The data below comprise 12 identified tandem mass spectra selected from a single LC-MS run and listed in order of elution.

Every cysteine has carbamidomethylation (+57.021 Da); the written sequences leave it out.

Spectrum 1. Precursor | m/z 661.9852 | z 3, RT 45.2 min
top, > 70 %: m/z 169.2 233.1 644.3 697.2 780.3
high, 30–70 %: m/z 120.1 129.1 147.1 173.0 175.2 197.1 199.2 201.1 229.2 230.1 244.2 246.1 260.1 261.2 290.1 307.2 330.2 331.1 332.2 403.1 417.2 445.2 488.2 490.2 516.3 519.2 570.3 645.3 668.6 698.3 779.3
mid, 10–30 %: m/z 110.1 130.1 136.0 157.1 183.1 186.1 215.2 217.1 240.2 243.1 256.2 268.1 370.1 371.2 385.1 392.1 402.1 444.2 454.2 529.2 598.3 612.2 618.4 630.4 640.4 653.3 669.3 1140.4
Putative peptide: M[+15.9949]LSATQPVSENLPAHGCR (good, 90%)
Modifications: oxidation on M1
Error: +1.8 ppm
Intensity explained: 26%
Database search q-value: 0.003
Ion assignments:
175.2: y1
392.1: y3
529.2: y4
697.2: y6
1140.4: y10
261.2: b2
644.3: b12++
157.1: y1-H2O
243.1: b2-H2O
630.4: b6-H2O
120.1: a1
233.1: a2
110.1: immonium H
698.3: y6 iso1

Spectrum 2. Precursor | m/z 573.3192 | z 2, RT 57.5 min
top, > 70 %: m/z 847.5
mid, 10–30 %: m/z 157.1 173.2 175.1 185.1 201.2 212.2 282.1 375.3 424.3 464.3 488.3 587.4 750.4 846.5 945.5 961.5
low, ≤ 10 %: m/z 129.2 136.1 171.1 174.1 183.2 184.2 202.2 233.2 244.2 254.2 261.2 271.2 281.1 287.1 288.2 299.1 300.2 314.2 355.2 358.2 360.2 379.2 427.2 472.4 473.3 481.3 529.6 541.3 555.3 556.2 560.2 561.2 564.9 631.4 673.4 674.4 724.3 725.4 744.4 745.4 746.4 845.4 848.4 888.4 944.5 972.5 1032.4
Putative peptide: SPNPYVLSLR (firm, 99%)
Modifications: none
Error: -0.2 ppm
Intensity explained: 54%
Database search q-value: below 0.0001
Ion assignments:
175.1: y1
288.2: y2
375.3: y3
488.3: y4
587.4: y5
750.4: y6
847.5: y7
424.3: y7++
961.5: y8
481.3: y8++
185.1: b2
299.1: b3
358.2: y3-NH3
944.5: y8-NH3
281.1: b3-H2O
282.1: b3-NH3
379.2: b4-NH3
541.3: b5-H2O
157.1: a2 or y1-H2O
136.1: immonium Y
848.4: y7 iso1

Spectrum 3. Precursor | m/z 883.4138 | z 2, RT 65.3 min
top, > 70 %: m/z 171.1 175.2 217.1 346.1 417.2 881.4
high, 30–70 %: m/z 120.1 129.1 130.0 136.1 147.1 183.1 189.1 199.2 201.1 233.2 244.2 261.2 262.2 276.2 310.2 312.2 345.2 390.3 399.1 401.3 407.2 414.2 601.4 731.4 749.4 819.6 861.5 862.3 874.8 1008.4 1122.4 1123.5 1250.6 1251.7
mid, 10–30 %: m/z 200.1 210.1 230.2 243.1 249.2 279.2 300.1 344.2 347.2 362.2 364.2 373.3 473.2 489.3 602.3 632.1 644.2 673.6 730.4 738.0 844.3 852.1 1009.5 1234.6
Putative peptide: SEEAVQNFMEQQAVR (firm, 99%)
Modifications: none
Error: +1.7 ppm
Intensity explained: 35%
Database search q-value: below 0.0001
Ion assignments:
175.2: y1
345.2: y3
473.2: y4
601.4: y5
730.4: y6
861.5: y7
1008.4: y8
1122.4: y9
1250.6: y10
217.1: b2
346.1: b3
417.2: b4
644.2: b6
844.3: y7-NH3
399.1: b4-H2O
189.1: a2
874.8: parent-H2O++
120.1: immonium F
1009.5: y8 iso1

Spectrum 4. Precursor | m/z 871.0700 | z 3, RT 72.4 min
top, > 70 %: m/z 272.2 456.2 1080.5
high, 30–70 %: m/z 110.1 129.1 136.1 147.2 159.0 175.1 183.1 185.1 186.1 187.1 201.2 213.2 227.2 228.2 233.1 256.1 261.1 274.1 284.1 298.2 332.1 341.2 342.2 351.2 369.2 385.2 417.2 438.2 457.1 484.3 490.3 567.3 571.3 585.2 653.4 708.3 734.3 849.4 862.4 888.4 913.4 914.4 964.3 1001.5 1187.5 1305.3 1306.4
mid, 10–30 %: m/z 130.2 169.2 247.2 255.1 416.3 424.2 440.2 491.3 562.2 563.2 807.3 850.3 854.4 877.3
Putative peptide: GAVPYAYTANLGQPDEDDYDAIPR (good, 90%)
Modifications: none
Error: +0.3 ppm
Intensity explained: 27%
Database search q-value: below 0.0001
Ion assignments:
175.1: y1
272.2: y2
385.2: y3
456.2: y4
571.3: y5
734.3: y6
849.4: y7
964.3: y8
129.1: b2
228.2: b3
255.1: y2-NH3
438.2: y4-H2O
416.3: y7-H2O++
877.3: b9-NH3
136.1: immonium Y

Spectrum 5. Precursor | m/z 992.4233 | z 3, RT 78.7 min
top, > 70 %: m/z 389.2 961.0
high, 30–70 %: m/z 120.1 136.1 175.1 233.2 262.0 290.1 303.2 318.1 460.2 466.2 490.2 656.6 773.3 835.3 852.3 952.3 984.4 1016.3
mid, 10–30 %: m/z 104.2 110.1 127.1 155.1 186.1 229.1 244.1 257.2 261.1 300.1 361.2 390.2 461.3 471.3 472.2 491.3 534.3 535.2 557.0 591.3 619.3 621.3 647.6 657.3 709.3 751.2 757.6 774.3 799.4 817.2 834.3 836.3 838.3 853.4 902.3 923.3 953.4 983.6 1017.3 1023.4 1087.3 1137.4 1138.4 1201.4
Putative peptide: GPYATFNTPYQAMFNANANECM[+15.9949]YQR (firm, 99%)
Modifications: oxidation on M22
Error: +0.3 ppm
Intensity explained: 51%
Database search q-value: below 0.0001
Ion assignments:
175.1: y1
303.2: y2
466.2: y3
773.3: y5
902.3: y6
1016.3: y7
1201.4: y9
155.1: b2
318.1: b3
389.2: b4
490.2: b5
751.2: b7
656.6: b12++
923.3: y15-H2O++
300.1: b3-H2O
472.2: b5-H2O
619.3: b6-H2O
834.3: b8-H2O
835.3: b8-NH3
127.1: a2
290.1: a3
361.2: a4
852.3: b15++ or b8
120.1: immonium F
136.1: immonium Y
390.2: b4 iso1
774.3: y5 iso1
836.3: b8-NH3 iso1
1017.3: y7 iso1

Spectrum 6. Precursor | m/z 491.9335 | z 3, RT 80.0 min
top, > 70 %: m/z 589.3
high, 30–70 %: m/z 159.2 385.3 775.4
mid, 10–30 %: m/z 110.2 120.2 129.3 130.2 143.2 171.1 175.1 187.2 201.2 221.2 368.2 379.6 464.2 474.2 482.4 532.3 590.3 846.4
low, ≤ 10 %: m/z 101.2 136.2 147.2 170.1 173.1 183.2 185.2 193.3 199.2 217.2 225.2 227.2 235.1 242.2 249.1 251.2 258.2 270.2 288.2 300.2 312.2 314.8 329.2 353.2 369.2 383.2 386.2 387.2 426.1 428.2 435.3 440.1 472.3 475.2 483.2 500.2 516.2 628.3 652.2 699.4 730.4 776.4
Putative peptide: VAESLQAWGFPLR (firm, 99%)
Modifications: none
Error: +0.7 ppm
Intensity explained: 56%
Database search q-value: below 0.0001
Ion assignments:
175.1: y1
288.2: y2
385.3: y3
193.3: y3++
532.3: y4
589.3: y5
775.4: y6
846.4: y7
171.1: b2
300.2: b3
387.2: b4
500.2: b5
628.3: b6
314.8: b6++
699.4: b7
270.2: y2-H2O
368.2: y3-NH3
120.2: immonium F
159.2: immonium W
386.2: y3 iso1
590.3: y5 iso1
776.4: y6 iso1

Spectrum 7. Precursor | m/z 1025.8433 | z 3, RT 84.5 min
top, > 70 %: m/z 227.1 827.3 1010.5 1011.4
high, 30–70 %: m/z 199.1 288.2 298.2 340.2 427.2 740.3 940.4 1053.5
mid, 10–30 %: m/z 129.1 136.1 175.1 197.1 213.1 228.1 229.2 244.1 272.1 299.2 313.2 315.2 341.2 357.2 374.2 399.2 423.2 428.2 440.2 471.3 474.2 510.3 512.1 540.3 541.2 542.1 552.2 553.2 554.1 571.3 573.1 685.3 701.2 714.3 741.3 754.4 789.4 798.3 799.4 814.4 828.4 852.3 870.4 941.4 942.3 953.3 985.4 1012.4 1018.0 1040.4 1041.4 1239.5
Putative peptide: IHTSACTVAVM[+15.9949]PELPEAELPDINPADLR (good, 90%)
Modifications: oxidation on M11
Error: +0.9 ppm
Intensity explained: 20%
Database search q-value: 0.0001
Ion assignments:
175.1: y1
288.2: y2
474.2: y4
571.3: y5
685.3: y6
798.3: y7
1010.5: y9
510.3: b5
870.4: b8
471.3: b9++
1040.4: b10
852.3: b8-H2O

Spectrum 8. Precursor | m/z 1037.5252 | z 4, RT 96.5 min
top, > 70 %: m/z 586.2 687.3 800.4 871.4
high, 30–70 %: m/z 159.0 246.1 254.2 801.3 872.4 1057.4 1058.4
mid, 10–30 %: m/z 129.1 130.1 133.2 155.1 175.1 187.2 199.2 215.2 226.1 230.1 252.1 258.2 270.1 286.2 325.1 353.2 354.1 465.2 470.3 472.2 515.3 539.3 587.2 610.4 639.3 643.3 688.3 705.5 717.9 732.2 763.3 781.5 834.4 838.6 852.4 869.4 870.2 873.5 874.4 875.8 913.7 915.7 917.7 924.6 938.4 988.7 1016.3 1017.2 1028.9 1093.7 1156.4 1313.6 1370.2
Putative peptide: SQTSTAAHHLLEWVNATQPQHESALPGVVWAITPQDAR (good, 90%)
Modifications: none
Error: +1.1 ppm
Intensity explained: 53%
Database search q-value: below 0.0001
Ion assignments:
175.1: y1
246.1: y2
586.2: y5
687.3: y6
800.4: y7
871.4: y8
1057.4: y9
1156.4: y10
705.5: y13++
781.5: b14++
838.6: b15++
924.6: b17++
988.7: b18++
1313.6: b24++
913.7: b25+++
1016.3: b10-H2O
159.0: immonium W
587.2: y5 iso1
688.3: y6 iso1
801.3: y7 iso1
872.4: y8 iso1
1058.4: y9 iso1

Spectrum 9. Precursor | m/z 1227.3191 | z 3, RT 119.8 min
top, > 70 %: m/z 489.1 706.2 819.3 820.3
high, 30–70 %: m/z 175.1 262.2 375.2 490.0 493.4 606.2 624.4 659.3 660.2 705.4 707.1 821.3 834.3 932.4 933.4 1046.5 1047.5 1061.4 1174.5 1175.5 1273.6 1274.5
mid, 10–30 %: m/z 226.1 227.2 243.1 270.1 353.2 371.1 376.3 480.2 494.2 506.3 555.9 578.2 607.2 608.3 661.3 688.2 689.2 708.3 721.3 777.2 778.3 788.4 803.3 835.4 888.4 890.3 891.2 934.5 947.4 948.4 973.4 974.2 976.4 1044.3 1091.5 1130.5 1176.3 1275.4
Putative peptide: IIDPQGPILVTVAPGDTYGDLATVVNQLCGLNLSR (good, 90%)
Modifications: only the fixed ones
Error: +1.7 ppm
Intensity explained: 33%
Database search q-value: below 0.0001
Ion assignments:
175.1: y1
262.2: y2
375.2: y3
489.1: y4
659.3: y6
819.3: y7
932.4: y8
1174.5: y10
1273.6: y11
624.4: b6
721.3: b7
834.3: b8
947.4: b9
1046.5: b10
1130.5: b11-NH3
490.0: y4 iso1
835.4: b8 iso1

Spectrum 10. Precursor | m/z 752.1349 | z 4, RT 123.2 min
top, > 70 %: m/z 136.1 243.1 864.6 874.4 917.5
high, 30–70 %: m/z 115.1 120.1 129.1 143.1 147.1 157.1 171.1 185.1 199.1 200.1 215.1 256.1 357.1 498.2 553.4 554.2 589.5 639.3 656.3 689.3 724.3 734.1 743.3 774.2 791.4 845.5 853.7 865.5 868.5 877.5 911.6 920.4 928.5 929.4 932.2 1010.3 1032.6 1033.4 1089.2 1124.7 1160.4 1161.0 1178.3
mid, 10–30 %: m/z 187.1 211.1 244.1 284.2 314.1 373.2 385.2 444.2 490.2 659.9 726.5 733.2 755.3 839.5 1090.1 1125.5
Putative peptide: AQNFEVVAQYQFDFGLRPSVAYLQSK (good, 90%)
Modifications: none
Error: +0.7 ppm
Intensity explained: 22%
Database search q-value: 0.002
Ion assignments:
147.1: y1
659.9: y12++
733.2: y13++
864.6: y15++
928.5: y16++
1010.3: y17++
200.1: b2
314.1: b3
689.3: b6
129.1: y1-H2O
444.2: b4-NH3
120.1: immonium F
136.1: immonium Y

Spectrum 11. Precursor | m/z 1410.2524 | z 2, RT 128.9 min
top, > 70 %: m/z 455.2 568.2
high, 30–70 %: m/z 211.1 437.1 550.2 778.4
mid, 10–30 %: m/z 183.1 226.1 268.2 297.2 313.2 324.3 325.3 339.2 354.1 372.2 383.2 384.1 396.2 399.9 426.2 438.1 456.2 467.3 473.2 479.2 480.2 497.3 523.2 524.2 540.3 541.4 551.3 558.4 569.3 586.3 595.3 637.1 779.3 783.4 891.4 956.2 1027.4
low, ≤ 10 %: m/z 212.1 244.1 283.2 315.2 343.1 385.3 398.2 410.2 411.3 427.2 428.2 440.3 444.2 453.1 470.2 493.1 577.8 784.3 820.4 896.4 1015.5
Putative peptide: AATAGTIPLIPGISTVSELMLGMDYGLK (good, 90%)
Modifications: none
Error: +1.5 ppm
Intensity explained: 44%
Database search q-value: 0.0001
Ion assignments:
595.3: y5
783.4: y7
896.4: y8
1027.4: y9
956.2: y18++
244.1: b3
315.2: b4
372.2: b5
473.2: b6
586.3: b7
226.1: b3-H2O
297.2: b4-H2O
354.1: b5-H2O
455.2: b6-H2O
568.2: b7-H2O
778.4: b9-H2O
891.4: b10-H2O
456.2: b6-H2O iso1
569.3: b7-H2O iso1
779.3: b9-H2O iso1
784.3: y7 iso1

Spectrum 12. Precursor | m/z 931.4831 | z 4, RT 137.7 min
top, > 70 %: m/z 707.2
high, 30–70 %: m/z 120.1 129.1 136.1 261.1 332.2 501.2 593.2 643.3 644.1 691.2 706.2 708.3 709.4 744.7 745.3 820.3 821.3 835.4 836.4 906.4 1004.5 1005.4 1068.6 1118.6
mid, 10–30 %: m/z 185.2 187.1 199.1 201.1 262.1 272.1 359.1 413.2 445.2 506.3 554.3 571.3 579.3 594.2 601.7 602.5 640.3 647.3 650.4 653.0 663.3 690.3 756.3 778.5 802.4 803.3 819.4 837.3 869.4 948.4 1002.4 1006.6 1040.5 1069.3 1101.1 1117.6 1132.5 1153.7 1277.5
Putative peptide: AGNGLGGLSTM[+15.9949]LSEIAVGYDNSLKQLLAILNSM[+15.9949]SPR (good, 90%)
Modifications: oxidation on M11 and oxidation on M33
Error: +0.4 ppm
Intensity explained: 38%
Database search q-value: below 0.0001
Ion assignments:
272.1: y2
359.1: y3
506.3: y4
593.2: y5
707.2: y6
820.3: y7
1004.5: y9
1117.6: y10
1040.5: y18++
1068.6: y19++
1118.6: y20++
1153.7: y21++
129.1: b2
413.2: b5
640.3: b8
653.0: b14++
690.3: y6-NH3
802.4: y7-H2O
136.1: immonium Y
708.3: y6 iso1
821.3: y7 iso1

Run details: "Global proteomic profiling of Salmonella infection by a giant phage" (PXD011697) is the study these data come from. The sample originates from Salmonella phage SPN3US. Experimental condition: material: cells; medium: M9CA medium with glucose. The protease used was trypsin. Note that the instrument was Orbitrap Fusion Lumos. Fragment masses are of low resolution, good to about 0.5 m/z.